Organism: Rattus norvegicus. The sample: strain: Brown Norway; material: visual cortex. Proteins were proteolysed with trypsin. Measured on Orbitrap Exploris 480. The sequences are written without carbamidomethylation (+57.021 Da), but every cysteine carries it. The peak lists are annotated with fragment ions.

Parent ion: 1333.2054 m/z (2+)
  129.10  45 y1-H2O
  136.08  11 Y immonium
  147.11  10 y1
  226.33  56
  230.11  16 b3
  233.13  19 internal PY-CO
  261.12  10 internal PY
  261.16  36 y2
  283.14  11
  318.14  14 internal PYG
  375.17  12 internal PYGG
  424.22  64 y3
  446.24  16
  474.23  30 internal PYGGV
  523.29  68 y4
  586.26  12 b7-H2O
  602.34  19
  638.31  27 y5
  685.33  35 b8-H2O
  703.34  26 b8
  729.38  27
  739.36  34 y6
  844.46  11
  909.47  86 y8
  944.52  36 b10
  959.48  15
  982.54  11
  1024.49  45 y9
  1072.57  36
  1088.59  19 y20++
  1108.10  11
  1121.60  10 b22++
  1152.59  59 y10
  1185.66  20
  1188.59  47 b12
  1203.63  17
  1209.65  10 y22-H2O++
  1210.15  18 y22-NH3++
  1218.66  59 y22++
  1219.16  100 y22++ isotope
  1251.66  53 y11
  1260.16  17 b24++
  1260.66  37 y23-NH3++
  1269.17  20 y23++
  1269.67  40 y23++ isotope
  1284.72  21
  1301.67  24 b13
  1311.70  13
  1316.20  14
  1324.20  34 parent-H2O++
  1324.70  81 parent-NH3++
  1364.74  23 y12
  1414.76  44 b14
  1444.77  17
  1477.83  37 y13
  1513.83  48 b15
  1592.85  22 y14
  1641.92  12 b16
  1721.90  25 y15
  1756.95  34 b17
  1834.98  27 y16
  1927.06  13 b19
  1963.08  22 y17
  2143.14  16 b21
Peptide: GATPYGGVKLEDLIVKDGLTDVYNK
Reliability: 0.99
Modified residues: none
Chemical formula: C120H193N29O39
Precursor mass error: -1.8 ppm
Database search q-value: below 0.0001
Protein match: Acetyl-CoA acetyltransferase, mitochondrial (Acat1, P17764)
Neutral mass: 2664.396 Da
Stretches of unproven order: G1-A2, P4-Y5, G6-V8, G18-L19